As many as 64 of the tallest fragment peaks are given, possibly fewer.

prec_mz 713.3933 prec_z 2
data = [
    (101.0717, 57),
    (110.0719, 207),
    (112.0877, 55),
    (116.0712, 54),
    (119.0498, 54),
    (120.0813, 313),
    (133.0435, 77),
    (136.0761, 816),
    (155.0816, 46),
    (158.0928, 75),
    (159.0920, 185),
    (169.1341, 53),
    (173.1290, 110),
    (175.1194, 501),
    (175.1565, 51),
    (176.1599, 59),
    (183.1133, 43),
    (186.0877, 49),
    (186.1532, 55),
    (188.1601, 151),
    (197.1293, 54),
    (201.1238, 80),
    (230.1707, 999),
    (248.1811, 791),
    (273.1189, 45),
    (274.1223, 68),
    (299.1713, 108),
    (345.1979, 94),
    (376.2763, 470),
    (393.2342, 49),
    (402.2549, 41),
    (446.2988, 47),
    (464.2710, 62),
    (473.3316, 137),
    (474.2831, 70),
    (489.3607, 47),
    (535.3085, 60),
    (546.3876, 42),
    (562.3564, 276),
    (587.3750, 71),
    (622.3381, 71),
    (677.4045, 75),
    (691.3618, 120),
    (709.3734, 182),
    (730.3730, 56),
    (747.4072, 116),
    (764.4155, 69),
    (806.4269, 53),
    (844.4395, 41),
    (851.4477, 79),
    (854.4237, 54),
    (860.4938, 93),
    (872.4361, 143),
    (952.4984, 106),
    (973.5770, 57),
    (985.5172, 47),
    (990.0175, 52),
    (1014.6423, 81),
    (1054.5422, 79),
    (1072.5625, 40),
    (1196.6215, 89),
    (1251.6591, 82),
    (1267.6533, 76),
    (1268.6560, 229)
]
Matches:
1. [+229.1629]-PFLC[+57.0215]ILYDR [99%]
Modified residues: a TMT 6/10/11-plex tag on the N-terminus and carbamidomethylation on C4
Elemental formula: C64[13C]4H105N14[15N]O16S
Intensity explained: 40%
Bond coverage: 6 of 8
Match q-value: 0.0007
Protein match: Alpha-1-antiproteinase (SERPINA1, P34955)
Position in protein: 391-399
Taxon: Bos taurus
Measured neutral mass: 1424.772 Da
Order not fixed by the main ion series: P1-F2, Y7-D8
Assigned peaks: immonium R-NH3 (112.0877), immonium F (120.0813), immonium C(cam) (133.0435), immonium Y (136.0761), y1-NH3 (158.0928), y1 (175.1194), cleaved tag (230.1707), y2-NH3 (273.1189), a2 (446.2988), b3 (587.3750), b4 (747.4072), b5 (860.4938), y7 (952.4984), b6 (973.5770), b8 (1251.6591)

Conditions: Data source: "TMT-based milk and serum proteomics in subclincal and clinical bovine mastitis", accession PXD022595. The sample is from Bos taurus. BCA protein assay; 35 µg protein reduced (DTT), alkylated (IAA), acetone-precipitated, trypsin-digested; TMT sixplex labelling with pooled internal standard; DDA LC-MS/MS on Q Exactive. Recorded for this sample: material: serum. enzyme=trypsin. MS instrument: Q Exactive.